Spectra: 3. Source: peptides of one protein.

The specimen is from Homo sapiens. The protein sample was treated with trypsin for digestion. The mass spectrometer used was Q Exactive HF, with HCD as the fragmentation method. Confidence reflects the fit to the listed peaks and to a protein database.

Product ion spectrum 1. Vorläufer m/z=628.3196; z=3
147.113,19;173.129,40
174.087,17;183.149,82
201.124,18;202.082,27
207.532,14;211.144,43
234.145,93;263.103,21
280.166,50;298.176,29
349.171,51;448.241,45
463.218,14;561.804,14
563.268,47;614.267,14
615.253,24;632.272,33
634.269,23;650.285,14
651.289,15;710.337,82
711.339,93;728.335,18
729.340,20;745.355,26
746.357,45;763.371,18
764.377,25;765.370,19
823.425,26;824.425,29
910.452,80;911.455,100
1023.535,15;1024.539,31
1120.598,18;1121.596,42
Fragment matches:
147.11  y1
173.13  int LS-CO
174.09  a2
183.15  int LP-CO
201.12  int LS
202.08  b2
211.14  int LP
234.15  y2
263.10  int FD
280.17  int PLS-H2O
298.18  int PLS
349.17  y3
448.24  y4
463.22  int SLFD
563.27  y5
632.27  b6-H2O
650.29  b6
710.34  y6
745.36  b7-H2O
763.37  b7
823.43  y7
910.45  y8
1023.54  y9
1120.60  y10
ID: NSSM[+15.9949]LTLPLSLFDVDSK
Confidence: 0.99

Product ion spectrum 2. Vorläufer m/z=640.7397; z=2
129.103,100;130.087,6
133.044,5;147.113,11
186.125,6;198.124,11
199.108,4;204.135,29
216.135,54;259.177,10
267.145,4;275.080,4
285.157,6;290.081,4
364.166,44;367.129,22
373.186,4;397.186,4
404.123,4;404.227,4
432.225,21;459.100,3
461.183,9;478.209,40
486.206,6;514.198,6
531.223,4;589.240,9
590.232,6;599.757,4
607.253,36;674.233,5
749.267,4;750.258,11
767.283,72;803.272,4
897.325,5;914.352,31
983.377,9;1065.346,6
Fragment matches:
129.10  y1-H2O
130.09  y1-NH3
133.04  imm(C(cam))
147.11  y1
186.13  y2-H2O
198.12  b2-H2O
199.11  b2-NH3
204.14  y2
216.14  b2
275.08  int NC[+57.0215]
290.08  int C[+57.0215]E
364.17  y3
367.13  b3
404.12  int C[+57.0215]EN
459.10  int C[+47.9847]FC[+57.0215]
461.18  y4-NH3
478.21  y4
486.21  a4
514.20  b4
589.24  y5-H2O
590.23  y5-NH3
607.25  y5
674.23  b5
749.27  y6-H2O
750.26  y6-NH3
767.28  y6
803.27  b6
897.33  y7-NH3
914.35  y7
1065.35  y8
ID: SKC[+47.9847]FC[+57.0215]ENC[+57.0215]GK
Confidence: 0.90

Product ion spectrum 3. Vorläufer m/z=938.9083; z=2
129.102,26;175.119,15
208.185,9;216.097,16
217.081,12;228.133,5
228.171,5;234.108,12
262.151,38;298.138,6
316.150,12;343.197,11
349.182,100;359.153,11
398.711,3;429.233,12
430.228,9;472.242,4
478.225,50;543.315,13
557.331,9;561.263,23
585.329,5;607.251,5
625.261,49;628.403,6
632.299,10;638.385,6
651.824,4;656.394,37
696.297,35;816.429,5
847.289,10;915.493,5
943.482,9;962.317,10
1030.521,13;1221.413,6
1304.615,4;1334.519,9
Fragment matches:
175.12  y1
217.08  int ES
228.17  b2
262.15  y2
298.14  int DSL-H2O
316.15  int DSL
343.20  b3
349.18  y3
429.23  int DSLI
430.23  b4
478.23  y4
543.32  b5
561.26  y5-CH4SO
607.25  y5-H2O
625.26  y5
628.40  a6
632.30  y6-CH4SO
638.39  b6-H2O
656.39  b6
696.30  y6
816.43  b7
847.29  y7
915.49  b8
962.32  y8
1030.52  b9
1221.41  y10
ID: VKDSLIC[+57.0215]VDC[+47.9847]AM[+15.9949]ESSR
Confidence: 0.85
Alternative assignments: anything else [0.15]

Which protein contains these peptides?
Ubl carboxyl-terminal hydrolase 18 (USP18, Q9UMW8).

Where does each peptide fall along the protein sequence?
VKDSLICVDCAMESSR (172-187), NSSMLTLPLSLFDVDSK (188-204), SKCFCENCGK (226-235).

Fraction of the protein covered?
Coverage by residue: 43 of 372 (12%).